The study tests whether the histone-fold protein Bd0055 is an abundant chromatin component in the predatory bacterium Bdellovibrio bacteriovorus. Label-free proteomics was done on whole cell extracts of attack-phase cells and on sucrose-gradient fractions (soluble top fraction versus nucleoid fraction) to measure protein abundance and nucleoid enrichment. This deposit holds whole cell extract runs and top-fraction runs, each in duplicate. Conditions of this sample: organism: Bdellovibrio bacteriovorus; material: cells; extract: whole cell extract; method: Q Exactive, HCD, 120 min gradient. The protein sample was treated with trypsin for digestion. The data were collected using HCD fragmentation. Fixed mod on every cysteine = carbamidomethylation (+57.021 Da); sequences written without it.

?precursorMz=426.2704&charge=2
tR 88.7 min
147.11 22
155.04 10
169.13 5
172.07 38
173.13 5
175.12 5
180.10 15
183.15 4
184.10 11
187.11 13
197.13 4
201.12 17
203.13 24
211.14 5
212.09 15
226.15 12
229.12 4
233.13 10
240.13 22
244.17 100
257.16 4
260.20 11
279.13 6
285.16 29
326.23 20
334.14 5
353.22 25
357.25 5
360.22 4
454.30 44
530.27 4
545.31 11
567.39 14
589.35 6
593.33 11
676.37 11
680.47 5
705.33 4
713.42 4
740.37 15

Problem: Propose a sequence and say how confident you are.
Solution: GNLIPLPK, high, 99%

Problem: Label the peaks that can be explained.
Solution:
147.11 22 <y1+>
155.04 10 <b2-NH3+>
169.13 5 <none>
172.07 38 <b2+>
173.13 5 <none>
175.12 5 <none>
180.10 15 <none>
183.15 4 <int(IP-CO)>
184.10 11 <none>
187.11 13 <none>
197.13 4 <none>
201.12 17 <none>
203.13 24 <none>
211.14 5 <int(IP)>
212.09 15 <none>
226.15 12 <y2-H2O+>
229.12 4 <none>
233.13 10 <none>
240.13 22 <none>
244.17 100 <y2+>
257.16 4 <a3+>
260.20 11 <none>
279.13 6 <none>
285.16 29 <b3+>
326.23 20 <none>
334.14 5 <none>
353.22 25 <none>
357.25 5 <y3+>
360.22 4 <none>
454.30 44 <y4+>
530.27 4 <none>
545.31 11 <none>
567.39 14 <y5+>
589.35 6 <none>
593.33 11 <none>
676.37 11 <none>
680.47 5 <y6+>
705.33 4 <none>
713.42 4 <none>
740.37 15 <none>

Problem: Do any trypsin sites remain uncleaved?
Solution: No missed sites.

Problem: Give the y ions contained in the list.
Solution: y1, y2, y3, y4, y5 and y6.

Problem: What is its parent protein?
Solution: Acriflavin resistance protein (acrD, Q6MP63, Bdellovibrio bacteriovorus), residues 789 to 796.